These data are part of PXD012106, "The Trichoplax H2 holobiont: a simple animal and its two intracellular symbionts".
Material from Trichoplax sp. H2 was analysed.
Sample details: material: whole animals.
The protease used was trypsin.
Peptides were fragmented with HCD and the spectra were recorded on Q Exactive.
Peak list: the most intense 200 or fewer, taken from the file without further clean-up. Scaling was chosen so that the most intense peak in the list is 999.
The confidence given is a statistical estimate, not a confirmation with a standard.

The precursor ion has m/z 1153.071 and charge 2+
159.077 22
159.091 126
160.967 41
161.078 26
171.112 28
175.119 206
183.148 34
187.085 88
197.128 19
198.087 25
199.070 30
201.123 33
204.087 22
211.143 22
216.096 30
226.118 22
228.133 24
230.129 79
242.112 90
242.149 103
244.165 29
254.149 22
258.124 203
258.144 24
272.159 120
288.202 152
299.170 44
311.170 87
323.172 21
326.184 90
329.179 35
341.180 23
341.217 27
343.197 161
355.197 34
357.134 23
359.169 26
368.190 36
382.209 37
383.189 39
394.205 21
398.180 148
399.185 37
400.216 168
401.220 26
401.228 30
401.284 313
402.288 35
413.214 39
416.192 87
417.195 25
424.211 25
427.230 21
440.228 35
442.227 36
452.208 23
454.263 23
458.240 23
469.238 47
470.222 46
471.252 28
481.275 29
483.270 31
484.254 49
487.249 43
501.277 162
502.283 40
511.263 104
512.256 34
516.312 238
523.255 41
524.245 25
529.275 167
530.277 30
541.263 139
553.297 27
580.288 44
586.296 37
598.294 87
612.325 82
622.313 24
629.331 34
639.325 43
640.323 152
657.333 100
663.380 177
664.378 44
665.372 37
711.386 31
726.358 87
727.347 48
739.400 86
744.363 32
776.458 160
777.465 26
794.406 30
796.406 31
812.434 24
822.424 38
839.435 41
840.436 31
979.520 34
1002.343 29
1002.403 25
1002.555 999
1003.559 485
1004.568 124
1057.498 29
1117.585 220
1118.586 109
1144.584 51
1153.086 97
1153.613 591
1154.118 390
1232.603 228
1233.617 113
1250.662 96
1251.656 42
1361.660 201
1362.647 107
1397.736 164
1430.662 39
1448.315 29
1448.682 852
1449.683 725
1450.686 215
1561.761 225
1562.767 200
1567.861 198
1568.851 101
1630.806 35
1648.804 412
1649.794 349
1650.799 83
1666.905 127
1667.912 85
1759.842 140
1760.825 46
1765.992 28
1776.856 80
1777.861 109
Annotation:
y1 +R 175.119
y2 +I 288.202
y3 +I 401.284
y4 +D 516.312
y5 +F 663.380
y6 +L 776.458
y8 +PE 1002.555
y9 +D 1117.585
y10 +D 1232.603
y11 +E 1361.660
y12 +S 1448.682
y13 +I 1561.761
y14 +S 1648.804
y15 +Q 1776.856
b2 +AW 258.124
b3 +T 359.169
b4 +G 416.192
b5 +L 529.275
b6 +Q 657.333
b7 +S 744.363
y12-H2O 1430.662
y14-H2O 1630.806
y15-NH3 1759.842
b4-H2O 398.180
b5-H2O 511.263
b6-H2O 639.325
b7-H2O 726.358
b7-NH3 727.347
b8-H2O 839.435
a2 230.129
a5 501.277
int(TG) 159.077
int(GL) 171.112
int(QS-H2O) 198.087
int(SI) 201.123
int(QS) 216.096
int(LQ) 242.149
int(TGL-H2O) 254.149
int(TGL) 272.159
int(GLQ) 299.170
int(LQS-H2O) 311.170
int(LQS) 329.179
int(TGLQ) 400.216
int(SISE) 417.195
int(WTGL) 458.240
int(PELF) 487.249
imm(W) 159.091
b4-H2O 13C 399.185
int(TGLQ) 13C 401.220
y3 13C 402.288
a5 13C 502.283
b5 13C 530.277
y5 13C 664.378
y6 13C 777.465
b8-H2O 13C 840.436
y8 13C 1003.559
y8 13C2 1004.568
y9 13C 1118.586
y12 13C 1449.683
y12 13C2 1450.686
y13 13C 1562.767
y14 13C 1649.794
y14 13C2 1650.799
y15 13C 1777.861
Likeliest peptide: AWTGLQSISEDDPELFDIIR
Assignment confidence: firm, 99%
Formula: C103H157N25O35; Calculated monoisotopic mass: 2304.1274 Da; Intensity explained: 67%; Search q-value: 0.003; Peptide ends: one end was not made by the enzyme; Order taken from the database: A1-W2, P13-E14